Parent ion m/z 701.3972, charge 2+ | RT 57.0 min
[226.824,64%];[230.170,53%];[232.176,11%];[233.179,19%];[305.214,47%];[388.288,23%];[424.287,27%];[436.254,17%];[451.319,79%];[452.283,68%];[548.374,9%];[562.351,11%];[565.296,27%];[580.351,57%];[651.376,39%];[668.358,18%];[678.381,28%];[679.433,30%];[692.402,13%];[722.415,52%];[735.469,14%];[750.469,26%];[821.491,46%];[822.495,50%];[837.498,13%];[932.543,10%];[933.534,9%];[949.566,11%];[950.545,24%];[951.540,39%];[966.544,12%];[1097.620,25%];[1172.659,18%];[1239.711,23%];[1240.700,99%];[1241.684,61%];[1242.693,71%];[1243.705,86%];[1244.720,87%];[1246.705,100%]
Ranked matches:
1. [TMTpro]-MELSGT[Formyl]K[TMTpro] (prob. 0.70)
2. [TMTpro]-MELS[Formyl]GTK[TMTpro] (prob. 0.20)
From protein: Large ribosomal subunit protein uL13 (rplM, Q6MQH5)
Residues: 62-68
Taxon: Bdellovibrio bacteriovorus
Observed mass: 1400.780 Da
Interpreted peaks under the best match:
y1+: 451.319
y5+: 837.498
y6+: 966.544
b1+: 436.254
b2+: 565.296
b3+: 678.381
y2-H2O+: 562.351
whole tag: 305.214

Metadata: Enzymatic digestion was performed using trypsin. Acquired on Orbitrap Fusion Lumos.